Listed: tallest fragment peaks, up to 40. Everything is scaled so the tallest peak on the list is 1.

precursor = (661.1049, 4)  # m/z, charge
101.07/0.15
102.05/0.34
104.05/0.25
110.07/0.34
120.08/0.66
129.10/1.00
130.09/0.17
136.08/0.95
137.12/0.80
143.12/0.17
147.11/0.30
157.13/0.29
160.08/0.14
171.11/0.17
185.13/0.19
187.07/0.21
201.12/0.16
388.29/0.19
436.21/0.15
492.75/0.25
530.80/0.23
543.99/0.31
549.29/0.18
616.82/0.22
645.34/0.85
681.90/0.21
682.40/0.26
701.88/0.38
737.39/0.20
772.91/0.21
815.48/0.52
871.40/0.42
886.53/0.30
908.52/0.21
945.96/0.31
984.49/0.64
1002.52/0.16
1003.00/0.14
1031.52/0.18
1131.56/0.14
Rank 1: MRYVASYLLAALGGN[+0.9840]SSPSAKDIKK
Certainty: 0.90
PTMs: deamidation on N15
Formula: C117H193N31O36S
Matched intensity: 60%
Cleavages seen: 11 of 24
Protein: Large ribosomal subunit protein P2 (RPLP2, P05387)
Protein positions: 1-25
Protein's organism: Homo sapiens
Precursor neutral mass: 2640.390 Da
Peak assignments:
147.11	y1+
388.29	y3+
886.53	y8+
530.80	y10++
616.82	y12++
645.34	y13++
701.88	y14++
737.39	y15++
772.91	y16++
871.40	b7+
436.21	b7++
984.49	b8+
492.75	b8++
549.29	b9++
129.10	y1-H2O+
130.09	y1-NH3+
143.12	internal-VA-CO
157.13	internal-LA-CO
171.11	internal-VA
185.13	internal-LA
104.05	imm(M)
136.08	imm(Y)

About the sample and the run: Organism: Homo sapiens. Experimental condition: material: cell lysate; method: SILAC, Q Exactive; silac pair: MCF-10A vs MCF-7. Digestion enzyme: trypsin. Peptides were fragmented with HCD.